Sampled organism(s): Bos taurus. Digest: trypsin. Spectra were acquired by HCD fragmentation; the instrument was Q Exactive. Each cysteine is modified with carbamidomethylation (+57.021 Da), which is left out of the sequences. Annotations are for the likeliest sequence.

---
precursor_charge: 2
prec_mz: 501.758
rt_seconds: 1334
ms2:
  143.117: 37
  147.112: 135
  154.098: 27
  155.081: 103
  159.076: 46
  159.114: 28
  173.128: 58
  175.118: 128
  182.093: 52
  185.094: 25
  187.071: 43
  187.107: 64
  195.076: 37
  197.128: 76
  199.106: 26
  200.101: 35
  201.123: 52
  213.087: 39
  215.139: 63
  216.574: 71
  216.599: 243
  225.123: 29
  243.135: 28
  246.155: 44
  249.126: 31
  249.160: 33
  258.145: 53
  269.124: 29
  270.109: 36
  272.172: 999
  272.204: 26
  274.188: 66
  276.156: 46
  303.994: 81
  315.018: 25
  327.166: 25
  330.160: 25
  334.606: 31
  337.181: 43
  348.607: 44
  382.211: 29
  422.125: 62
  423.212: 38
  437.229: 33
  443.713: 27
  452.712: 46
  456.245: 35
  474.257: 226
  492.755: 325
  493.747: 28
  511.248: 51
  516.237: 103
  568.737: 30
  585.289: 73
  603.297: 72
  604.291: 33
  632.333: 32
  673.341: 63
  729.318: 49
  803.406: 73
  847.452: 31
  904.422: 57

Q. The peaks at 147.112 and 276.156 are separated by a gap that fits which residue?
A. The residue matching the gap of 129.044 is glutamate (E), residue mass 129.043.

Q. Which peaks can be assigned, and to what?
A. 147.112 = y1, 182.093 = b2-H2O, 200.101 = b2, 258.145 = y2-H2O, 269.124 = b3-H2O, 270.109 = b3-NH3, 276.156 = y2, 382.211 = b4-H2O, 456.245 = y4-H2O, 474.257 = y4, 492.755 = p-H2O 2+, 511.248 = b5-H2O, 585.289 = y5-H2O, 603.297 = y5, 803.406 = y7

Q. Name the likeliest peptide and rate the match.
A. QASLEPTEK
Reliability: confident

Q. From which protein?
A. Golgin B1 (GOLGB1, A0AAA9SMB5), residues 1780 to 1788.

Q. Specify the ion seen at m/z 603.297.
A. The signal at m/z 603.297 corresponds to y5, namely the last 5 residues (EPTEK), charge 1+.

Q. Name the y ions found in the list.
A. y1, y2, y4, y5 and y7.